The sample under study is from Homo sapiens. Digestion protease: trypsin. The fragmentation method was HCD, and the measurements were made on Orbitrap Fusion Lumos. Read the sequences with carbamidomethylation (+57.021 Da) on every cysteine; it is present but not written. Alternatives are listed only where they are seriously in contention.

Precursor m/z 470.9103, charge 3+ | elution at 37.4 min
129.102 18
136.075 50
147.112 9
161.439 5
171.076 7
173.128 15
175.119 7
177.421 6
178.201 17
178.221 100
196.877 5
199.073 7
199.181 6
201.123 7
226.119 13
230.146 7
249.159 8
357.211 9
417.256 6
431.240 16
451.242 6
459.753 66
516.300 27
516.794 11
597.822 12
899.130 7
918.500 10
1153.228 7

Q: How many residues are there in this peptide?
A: The peptide has 10 residues.

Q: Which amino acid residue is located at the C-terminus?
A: K, that is, lysine.

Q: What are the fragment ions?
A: 129.10 y1-H2O+ | 136.08 Y immonium | 147.11 y1+ | 199.07 b2-H2O+ | 417.26 y3+ | 451.24 y6-NH3++ | 459.75 y6++ | 516.30 y7++ | 597.82 y8++ | 918.50 y6+

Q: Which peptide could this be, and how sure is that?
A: ESYICK(+114.04)VNRK - 0.98

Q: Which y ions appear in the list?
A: y1, y3, y6, y7 and y8.

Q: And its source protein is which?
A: E3 SUMO-protein ligase ZNF451 (ZNF451, Q9Y4E5), residues 726 to 735.